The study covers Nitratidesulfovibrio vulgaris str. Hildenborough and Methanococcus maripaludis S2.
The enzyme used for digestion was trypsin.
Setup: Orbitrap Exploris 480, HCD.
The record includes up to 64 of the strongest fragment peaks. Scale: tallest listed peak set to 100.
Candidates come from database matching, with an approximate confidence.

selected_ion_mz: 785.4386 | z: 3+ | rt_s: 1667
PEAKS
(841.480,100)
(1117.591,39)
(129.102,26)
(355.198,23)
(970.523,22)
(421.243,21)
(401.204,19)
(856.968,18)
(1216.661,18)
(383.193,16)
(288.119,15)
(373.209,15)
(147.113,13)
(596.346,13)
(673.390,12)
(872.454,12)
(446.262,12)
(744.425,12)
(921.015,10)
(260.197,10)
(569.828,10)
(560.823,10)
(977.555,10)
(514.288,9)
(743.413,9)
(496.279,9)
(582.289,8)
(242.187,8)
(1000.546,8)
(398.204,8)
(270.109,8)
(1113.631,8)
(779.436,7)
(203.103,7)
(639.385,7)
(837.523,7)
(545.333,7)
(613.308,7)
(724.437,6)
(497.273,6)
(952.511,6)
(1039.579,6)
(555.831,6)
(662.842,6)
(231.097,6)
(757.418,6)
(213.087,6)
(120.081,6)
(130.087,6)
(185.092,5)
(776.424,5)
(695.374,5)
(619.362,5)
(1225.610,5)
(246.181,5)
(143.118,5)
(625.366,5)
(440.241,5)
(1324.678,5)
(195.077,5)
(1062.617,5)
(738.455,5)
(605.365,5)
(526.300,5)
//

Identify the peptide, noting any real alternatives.
ETGIIKPGDKVVFEPAGAVGEIK - 0.99

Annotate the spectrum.
120.081 → F immonium
129.102 → y1-H2O
130.087 → y1-NH3
147.113 → y1
203.103 → a2
213.087 → b2-H2O
231.097 → b2
242.187 → y2-H2O
260.197 → y2
270.109 → b3-H2O
288.119 → b3
373.209 → a4
383.193 → b4-H2O
398.204 → int(KPGD)
401.204 → b4
421.243 → y9²⁺
446.262 → y4
496.279 → b5-H2O
497.273 → int(PGDKV)
514.288 → b5
545.333 → y5
560.823 → b11-H2O²⁺
569.828 → b11²⁺
619.362 → b12²⁺
673.390 → y7
744.425 → y8
757.418 → b14²⁺
779.436 → parent-H2O³⁺
841.480 → y9
856.968 → y17²⁺
921.015 → y18²⁺
952.511 → y10-H2O
970.523 → y10
977.555 → y19²⁺
1039.579 → b10
1062.617 → y21²⁺
1117.591 → y11
1216.661 → y12

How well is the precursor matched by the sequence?
The expected m/z is 785.4370, making the error +2.0 ppm.

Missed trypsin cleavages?
The sequence shows 1: after K10.